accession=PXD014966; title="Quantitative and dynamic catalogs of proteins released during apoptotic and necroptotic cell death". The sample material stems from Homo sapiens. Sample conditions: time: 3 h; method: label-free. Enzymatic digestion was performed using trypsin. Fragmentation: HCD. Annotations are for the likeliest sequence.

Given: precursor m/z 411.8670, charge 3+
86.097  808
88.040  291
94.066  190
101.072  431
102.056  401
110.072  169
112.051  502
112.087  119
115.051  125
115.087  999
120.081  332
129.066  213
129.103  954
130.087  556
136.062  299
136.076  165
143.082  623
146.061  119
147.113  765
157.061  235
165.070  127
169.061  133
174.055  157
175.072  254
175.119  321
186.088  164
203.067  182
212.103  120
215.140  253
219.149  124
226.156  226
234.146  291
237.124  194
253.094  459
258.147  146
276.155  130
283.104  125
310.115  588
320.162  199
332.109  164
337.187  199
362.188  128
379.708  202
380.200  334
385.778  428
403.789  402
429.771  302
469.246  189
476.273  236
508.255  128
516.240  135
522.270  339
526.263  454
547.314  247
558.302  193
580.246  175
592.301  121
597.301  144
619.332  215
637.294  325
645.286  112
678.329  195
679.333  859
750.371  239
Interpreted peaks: y1-H2O (129.103) | y1 (147.113) | y1-NH3 (130.087) | b5 (526.263) | imm Q (101.072) | imm E (102.056) | y4 (522.270) | y5 (637.294) | imm D (88.040) | b2 (226.156) | y2 (337.187) | y2-NH3 (320.162) | b4 (469.246) | b6 (597.301) | b5-H2O (508.255)
Plausible peptides:
  KPNEGADGQW(kyn)K (fairly high)
Precursor mass error: +0.5 ppm
Explained intensity: 30%
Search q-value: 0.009
Measured neutral mass: 1232.579 Da